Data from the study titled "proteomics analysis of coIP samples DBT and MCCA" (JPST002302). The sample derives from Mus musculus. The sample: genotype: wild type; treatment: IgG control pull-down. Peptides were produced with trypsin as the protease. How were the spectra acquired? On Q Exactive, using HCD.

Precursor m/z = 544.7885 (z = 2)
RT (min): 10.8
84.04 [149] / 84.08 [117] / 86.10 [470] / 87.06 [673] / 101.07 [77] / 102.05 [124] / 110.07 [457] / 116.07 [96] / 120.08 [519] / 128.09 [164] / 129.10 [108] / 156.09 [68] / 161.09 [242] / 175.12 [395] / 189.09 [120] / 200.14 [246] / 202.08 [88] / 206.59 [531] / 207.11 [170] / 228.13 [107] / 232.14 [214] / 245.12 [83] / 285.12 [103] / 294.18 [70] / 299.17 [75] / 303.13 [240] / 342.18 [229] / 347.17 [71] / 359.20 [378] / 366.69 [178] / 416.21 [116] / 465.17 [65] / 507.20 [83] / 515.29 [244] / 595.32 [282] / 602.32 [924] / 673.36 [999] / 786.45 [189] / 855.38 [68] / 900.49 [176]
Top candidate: TSNLASGVPSR 0.99
Modified residues: none; Calculated monoisotopic mass: 1087.5622 Da; Precursor mass error: +0.2 ppm; Explained intensity: 63%; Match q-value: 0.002; Source protein: Immunoglobulin kappa variable 4-80 (Igkv4-80, A0A075B5L7); Location: 72-82; Neutral mass: 1087.562 Da; Cleavage: one end was not made by the enzyme
Ion assignments:
673.36 y7
602.32 y6
87.06 Imm-N
86.10 Imm-L/I
175.12 y1
359.20 y3
200.14 int(NL-CO)
515.29 y5
161.09 a2
303.13 b3
342.18 y3-NH3
786.45 y8
900.49 y9
189.09 b2
416.21 b4
228.13 int(NL)
285.12 b3-H2O
202.08 int(SN)
245.12 y2-NH3
299.17 int(NLA)